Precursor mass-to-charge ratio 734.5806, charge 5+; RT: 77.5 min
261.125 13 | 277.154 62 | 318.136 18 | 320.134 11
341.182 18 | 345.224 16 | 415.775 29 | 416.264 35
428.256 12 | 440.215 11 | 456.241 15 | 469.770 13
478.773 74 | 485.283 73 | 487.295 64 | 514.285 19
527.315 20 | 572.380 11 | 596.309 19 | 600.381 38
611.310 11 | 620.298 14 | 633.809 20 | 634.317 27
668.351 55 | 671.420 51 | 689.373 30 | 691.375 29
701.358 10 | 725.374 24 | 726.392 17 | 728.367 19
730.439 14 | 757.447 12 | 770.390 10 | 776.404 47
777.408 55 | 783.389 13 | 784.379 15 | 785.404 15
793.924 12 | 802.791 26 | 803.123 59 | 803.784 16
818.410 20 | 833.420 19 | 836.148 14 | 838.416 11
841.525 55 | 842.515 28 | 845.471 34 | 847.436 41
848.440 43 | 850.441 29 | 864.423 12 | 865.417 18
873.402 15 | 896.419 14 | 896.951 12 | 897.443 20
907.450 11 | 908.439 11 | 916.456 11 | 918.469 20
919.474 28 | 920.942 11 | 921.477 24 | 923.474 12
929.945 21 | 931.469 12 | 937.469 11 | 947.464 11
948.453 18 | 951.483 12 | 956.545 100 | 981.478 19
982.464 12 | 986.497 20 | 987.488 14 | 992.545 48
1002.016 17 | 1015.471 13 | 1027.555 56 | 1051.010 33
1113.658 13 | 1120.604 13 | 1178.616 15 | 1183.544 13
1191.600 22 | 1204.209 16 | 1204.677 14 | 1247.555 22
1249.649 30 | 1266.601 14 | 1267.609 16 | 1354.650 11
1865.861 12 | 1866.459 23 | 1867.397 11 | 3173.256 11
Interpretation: M[Oxidation]IEDAERDGTLKPGDTIIEPTSGNTGIGLALAAAVR
How sure: probable
Elemental formula: C155H262N44O56S
Error: -1.7 ppm
Intensity explained: 16%
Measured neutral mass: 3667.867 Da
Peak assignments: 261.125 b2, 345.224 y3, 416.264 y4, 487.295 y5, 600.381 y6, 620.298 b17(3+), 671.420 y7, 841.525 y9, 873.402 b16(2+), 920.942 b17-18(2+), 929.945 b17(2+), 1051.010 b19(2+), 1247.555 b11

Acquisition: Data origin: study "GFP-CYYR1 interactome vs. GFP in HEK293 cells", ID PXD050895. Sample organism: Homo sapiens. Proteins were digested with trypsin. Tandem mass spectra were obtained on Q Exactive HF-X by means of HCD fragmentation.